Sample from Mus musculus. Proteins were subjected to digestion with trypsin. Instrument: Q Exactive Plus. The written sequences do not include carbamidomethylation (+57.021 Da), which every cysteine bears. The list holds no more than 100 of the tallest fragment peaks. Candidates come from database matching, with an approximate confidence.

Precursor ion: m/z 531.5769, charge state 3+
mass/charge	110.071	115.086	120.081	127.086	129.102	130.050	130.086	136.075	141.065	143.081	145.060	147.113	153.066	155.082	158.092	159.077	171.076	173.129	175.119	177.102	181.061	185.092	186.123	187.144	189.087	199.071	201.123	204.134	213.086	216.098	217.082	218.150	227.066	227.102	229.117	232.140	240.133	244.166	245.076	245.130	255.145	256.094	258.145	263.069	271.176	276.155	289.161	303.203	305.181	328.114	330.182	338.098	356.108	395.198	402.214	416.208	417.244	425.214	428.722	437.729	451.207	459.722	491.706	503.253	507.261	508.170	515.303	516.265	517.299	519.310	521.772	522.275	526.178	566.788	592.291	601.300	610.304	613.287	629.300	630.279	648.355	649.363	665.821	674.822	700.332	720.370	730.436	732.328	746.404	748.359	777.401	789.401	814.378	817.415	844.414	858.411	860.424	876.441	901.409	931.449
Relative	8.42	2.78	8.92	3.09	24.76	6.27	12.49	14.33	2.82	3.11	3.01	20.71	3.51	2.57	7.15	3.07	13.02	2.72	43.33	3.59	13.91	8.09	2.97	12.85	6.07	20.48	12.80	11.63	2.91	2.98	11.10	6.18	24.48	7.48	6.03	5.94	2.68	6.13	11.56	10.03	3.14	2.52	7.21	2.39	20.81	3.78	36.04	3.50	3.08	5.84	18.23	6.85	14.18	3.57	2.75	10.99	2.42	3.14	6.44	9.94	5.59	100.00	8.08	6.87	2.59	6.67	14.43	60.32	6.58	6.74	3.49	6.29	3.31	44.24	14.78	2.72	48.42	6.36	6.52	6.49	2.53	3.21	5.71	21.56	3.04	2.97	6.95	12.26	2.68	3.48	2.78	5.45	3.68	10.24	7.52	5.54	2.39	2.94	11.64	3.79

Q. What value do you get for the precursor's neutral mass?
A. 1591.709 Da, which is the difference m/z − 1.00728 multiplied by 3.

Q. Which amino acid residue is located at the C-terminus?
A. Arginine, R.

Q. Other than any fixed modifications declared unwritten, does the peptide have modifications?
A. Negative.

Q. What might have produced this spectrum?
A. EDESTISGDRVDGGR, probability 99%

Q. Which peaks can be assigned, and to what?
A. internal SG (145.06); y1-NH3 (158.09); internal ST-H2O (171.08); internal IS-CO (173.13); y1 (175.12); internal ST (189.09); internal IS (201.12); a2 (217.08); b2-H2O (227.07); y2 (232.14); internal ISG-H2O (240.13); b2 (245.08); internal ISG (258.15); y3 (289.16); y6++ (330.18); b3-H2O (356.11); y8++ (416.21); y9-NH3++ (451.21); y9++ (459.72); y5 (503.25); y10-H2O++ (507.26); y10++ (516.27); y11++ (566.79); y12-H2O++ (601.30); y12++ (610.30); y13-H2O++ (665.82); y13++ (674.82); y8-NH3 (814.38); y9-NH3 (901.41)

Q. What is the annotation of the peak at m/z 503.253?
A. Ion: y5. m/z: 503.253. Corresponds to the last 5 residues (VDGGR), charge 1+.

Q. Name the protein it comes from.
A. Myosin phosphatase Rho-interacting protein (Mprip, P97434), residues 246 to 260 (not unique: other genes encoding it, 1).

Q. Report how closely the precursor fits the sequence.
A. Using the theoretical m/z of 531.5764, one obtains an error of +0.9 ppm.

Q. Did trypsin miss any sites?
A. The number of missed sites is 1: after R10.